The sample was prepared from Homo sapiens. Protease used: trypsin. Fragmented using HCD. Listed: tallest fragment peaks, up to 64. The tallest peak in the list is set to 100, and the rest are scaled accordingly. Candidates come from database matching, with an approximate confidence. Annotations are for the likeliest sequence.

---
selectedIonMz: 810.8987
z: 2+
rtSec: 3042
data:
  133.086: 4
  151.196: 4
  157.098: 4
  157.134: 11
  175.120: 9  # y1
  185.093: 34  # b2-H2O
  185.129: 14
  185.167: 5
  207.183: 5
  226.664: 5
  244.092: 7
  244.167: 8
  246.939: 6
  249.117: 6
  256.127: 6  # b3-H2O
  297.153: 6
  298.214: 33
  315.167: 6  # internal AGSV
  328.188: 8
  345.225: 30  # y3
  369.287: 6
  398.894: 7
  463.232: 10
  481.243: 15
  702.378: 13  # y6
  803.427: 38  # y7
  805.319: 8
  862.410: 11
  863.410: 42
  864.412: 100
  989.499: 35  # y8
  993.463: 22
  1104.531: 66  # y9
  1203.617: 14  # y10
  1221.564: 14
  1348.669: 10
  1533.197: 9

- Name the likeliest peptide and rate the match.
  TTAGSVDWTDQ[Deamidated]LGLR, near certain

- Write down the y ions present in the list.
  y1, y3, y6, y7, y8, y9 and y10.

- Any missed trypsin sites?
  The peptide contains none.

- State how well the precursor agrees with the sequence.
  The theoretical m/z is 810.8968, which gives an error of +2.3 ppm.

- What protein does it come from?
  182 kDa tankyrase-1-binding protein (TNKS1BP1, Q9C0C2), residues 1154 to 1168.